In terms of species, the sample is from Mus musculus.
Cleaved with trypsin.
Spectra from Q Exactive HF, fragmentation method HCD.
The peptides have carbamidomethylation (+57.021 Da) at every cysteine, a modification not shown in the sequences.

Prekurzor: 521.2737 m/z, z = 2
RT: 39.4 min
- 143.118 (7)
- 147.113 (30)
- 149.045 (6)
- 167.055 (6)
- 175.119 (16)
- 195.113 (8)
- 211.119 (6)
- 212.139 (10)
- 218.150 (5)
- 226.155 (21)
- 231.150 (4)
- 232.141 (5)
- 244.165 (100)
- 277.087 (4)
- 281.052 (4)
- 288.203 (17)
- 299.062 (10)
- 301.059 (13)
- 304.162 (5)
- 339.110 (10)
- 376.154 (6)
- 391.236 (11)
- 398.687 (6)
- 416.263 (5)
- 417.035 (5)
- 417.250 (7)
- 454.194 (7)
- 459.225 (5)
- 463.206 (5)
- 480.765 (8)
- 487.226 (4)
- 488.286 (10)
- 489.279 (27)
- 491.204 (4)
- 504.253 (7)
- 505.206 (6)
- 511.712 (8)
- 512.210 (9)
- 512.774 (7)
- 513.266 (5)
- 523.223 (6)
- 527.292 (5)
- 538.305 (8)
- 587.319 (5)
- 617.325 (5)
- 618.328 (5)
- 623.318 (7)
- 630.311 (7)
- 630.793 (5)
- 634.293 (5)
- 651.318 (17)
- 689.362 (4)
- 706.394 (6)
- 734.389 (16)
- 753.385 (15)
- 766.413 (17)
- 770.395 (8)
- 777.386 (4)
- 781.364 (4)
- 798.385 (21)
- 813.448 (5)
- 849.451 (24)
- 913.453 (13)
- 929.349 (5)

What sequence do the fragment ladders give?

The neutral mass calculated from the precursor m/z 521.2737 and charge 2+ is 1040.533 Da.

y series | from C-terminus | start H2O + H+ (19.018):
y1 147.113: +128.095 = K
y2 244.165: +97.052 = P
y3 391.236: +147.071 = F
y4 538.305: +147.069 = F
y6 766.413: +228.108 = possibly D + L/I, or E + V, or M + P (order not shown)
y7 913.453: +147.040 = M(+15.99)
MH+ exceeds the last y ion by 128.09, corresponding to K

b series (read from the N-terminus; start 1.007, a proton):
b? 504.253: +503.246 = an unread stretch
b? 651.318: +147.065 = F
b? 798.385: +147.067 = F
Difference between MH+ less water and the last b ion: 225.14 = possibly K + P (order not shown)

Reading, N- to C-terminus: KM[Oxidation](228.108 Da)FFPK (unresolved stretches are given as masses).

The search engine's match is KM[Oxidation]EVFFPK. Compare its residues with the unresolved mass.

Gap 228.108 -> EV (228.111)
Calculated mass 1040.536 Da; observed 1040.533 Da.

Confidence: almost certain
Peak labels: 147.113: y1, 212.139: b2-CH4SO, 226.155: y2-H2O, 244.165: y2, 376.154: M[Oxidation]EV internal, 391.236: y3, 487.226: b4-NH3, 489.279: precursor-CH4SO 2+, 504.253: b4, 523.223: M[Oxidation]EVF internal, 538.305: y4, 587.319: b5-CH4SO, 623.318: a5, 634.293: b5-NH3, 651.318: b5, 734.389: b6-CH4SO, 766.413: y6, 770.395: a6, 781.364: b6-NH3, 798.385: b6, 849.451: y7-CH4SO, 913.453: y7